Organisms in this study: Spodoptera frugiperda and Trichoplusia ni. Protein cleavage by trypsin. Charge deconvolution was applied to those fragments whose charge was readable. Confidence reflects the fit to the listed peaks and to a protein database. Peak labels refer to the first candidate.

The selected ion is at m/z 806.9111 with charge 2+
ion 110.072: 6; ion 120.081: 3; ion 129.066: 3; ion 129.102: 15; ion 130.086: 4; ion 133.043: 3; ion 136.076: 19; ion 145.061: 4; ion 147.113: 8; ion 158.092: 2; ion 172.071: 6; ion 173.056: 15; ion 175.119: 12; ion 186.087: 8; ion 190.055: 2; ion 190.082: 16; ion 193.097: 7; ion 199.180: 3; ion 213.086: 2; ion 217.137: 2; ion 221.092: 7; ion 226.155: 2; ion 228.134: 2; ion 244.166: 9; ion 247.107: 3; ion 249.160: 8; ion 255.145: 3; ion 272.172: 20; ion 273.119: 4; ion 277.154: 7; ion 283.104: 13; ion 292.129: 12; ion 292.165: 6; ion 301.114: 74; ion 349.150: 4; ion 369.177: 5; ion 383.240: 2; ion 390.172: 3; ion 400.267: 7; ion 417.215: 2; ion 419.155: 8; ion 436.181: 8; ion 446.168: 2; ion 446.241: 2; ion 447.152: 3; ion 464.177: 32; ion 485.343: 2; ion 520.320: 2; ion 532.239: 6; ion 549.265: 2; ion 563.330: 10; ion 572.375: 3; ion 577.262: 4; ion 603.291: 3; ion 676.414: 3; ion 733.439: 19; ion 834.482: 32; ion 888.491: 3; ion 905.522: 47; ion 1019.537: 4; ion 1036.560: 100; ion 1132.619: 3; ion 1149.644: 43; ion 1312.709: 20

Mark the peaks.
imm(Y) 136.08
a2 145.06
y1-NH3 158.09
b2 173.06
y1 175.12
internal GQ 186.09
internal KP 226.16
internal YI-CO 249.16
y2-NH3 255.15
y2 272.17
a3 273.12
internal YI 277.15
b3-H2O 283.10
internal QY 292.13
internal YK 292.17
b3 301.11
internal GQY 349.15
y3-NH3 383.24
y3 400.27
internal IMAT 417.22
a4 436.18
b4-H2O 446.17
b4-NH3 447.15
b4 464.18
a5 549.27
y4 563.33
b5 577.26
y5 676.41
y6 733.44
y7 834.48
y8-NH3 888.49
y8 905.52
y9-NH3 1019.54
y9 1036.56
y10-NH3 1132.62
y10 1149.64
y11 1312.71

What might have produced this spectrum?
{"DGQYIMATGIYKPR": "99%"}

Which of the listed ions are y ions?
y1, y2, y3, y4, y5, y6, y7, y8, y9, y10 and y11.

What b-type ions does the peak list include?
b2, b3, b4 and b5.

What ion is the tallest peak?
You are looking at y9 at m/z 1036.560, which corresponds to the last 9 residues (MATGIYKPR), charge 1+.